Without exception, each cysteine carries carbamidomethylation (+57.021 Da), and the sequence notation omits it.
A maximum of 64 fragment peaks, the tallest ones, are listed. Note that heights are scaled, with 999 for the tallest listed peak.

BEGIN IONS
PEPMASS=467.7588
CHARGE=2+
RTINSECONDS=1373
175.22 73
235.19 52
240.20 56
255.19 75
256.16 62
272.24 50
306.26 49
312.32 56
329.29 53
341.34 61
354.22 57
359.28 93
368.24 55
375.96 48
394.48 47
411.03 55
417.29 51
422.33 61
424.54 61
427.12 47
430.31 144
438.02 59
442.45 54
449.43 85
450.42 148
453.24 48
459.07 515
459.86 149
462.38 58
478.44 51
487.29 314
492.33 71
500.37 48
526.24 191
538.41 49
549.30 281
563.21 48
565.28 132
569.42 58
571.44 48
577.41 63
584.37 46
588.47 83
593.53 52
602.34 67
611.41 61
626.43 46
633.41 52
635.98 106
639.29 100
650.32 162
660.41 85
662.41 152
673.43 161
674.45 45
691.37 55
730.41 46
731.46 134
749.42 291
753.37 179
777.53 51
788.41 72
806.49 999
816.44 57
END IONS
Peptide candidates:
- KGSLGYGPR: confident
Molecular formula: C41H67N13O12; Calculated monoisotopic mass: 933.5032 Da; Intensity explained: 42%; Bonds covered: 8 of 8; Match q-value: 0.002; Measured neutral mass: 933.503 Da; Order not shown by the fragments: none
Assignments: 175.22 y1, 272.24 y2, 329.29 y3, 492.33 y4, 549.30 y5, 662.41 y6, 749.42 y7, 806.49 y8, 312.32 y3-NH3, 731.46 y7-H2O, 788.41 y8-H2O, 368.24 b4-H2O, 588.47 b6-H2O, 459.07 precursor-H2O++

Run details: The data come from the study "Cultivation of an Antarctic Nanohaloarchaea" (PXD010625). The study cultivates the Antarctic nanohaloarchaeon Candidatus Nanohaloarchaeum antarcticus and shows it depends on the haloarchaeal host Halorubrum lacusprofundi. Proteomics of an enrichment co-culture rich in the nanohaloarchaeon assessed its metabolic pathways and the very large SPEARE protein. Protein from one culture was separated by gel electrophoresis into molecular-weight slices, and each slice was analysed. The sample: run type: fraction series; organism: Candidatus Nanohaloarchaeum antarcticus with Halorubrum lacusprofundi (enrichment co-culture); material: cells (whole cell protein extract); extract: SDS-PAGE gel slice, in-gel trypsin digest; fraction: gel slice below 52 kDa. Protease for the digest: trypsin. The experiment used Orbitrap Fusion Lumos as its mass spectrometer. The fragment scans are low resolution (about ±0.5 m/z).